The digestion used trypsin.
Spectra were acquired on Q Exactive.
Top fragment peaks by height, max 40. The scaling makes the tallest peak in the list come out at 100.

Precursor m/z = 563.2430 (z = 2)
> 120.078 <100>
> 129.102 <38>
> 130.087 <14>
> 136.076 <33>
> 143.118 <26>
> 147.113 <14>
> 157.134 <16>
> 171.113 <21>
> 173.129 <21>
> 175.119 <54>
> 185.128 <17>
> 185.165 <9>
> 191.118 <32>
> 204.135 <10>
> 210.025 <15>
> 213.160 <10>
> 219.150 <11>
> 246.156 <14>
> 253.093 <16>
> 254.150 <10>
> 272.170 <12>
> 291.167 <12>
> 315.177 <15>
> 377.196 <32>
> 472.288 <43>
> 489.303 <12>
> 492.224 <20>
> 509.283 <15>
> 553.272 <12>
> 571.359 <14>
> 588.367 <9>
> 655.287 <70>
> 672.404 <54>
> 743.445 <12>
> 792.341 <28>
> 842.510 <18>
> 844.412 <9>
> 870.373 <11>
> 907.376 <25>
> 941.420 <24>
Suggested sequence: AFDHYDMAR (confidence 99%)
Elemental formula: C49H68N14O15S
Explained intensity: 46%
Precursor neutral mass: 1124.471 Da
Fragment matches:
> 120.078 <100> immonium F
> 129.102 <38> ?
> 130.087 <14> ?
> 136.076 <33> immonium Y
> 143.118 <26> ?
> 147.113 <14> ?
> 157.134 <16> ?
> 171.113 <21> ?
> 173.129 <21> ?
> 175.119 <54> y1
> 185.128 <17> ?
> 185.165 <9> ?
> 191.118 <32> a2
> 204.135 <10> ?
> 210.025 <15> ?
> 213.160 <10> ?
> 219.150 <11> ?
> 246.156 <14> y2
> 253.093 <16> int(DH)
> 254.150 <10> ?
> 272.170 <12> ?
> 291.167 <12> ?
> 315.177 <15> ?
> 377.196 <32> y3
> 472.288 <43> ?
> 489.303 <12> ?
> 492.224 <20> y4
> 509.283 <15> ?
> 553.272 <12> ?
> 571.359 <14> ?
> 588.367 <9> ?
> 655.287 <70> y5
> 672.404 <54> ?
> 743.445 <12> ?
> 792.341 <28> y6
> 842.510 <18> ?
> 844.412 <9> ?
> 870.373 <11> ?
> 907.376 <25> y7
> 941.420 <24> ?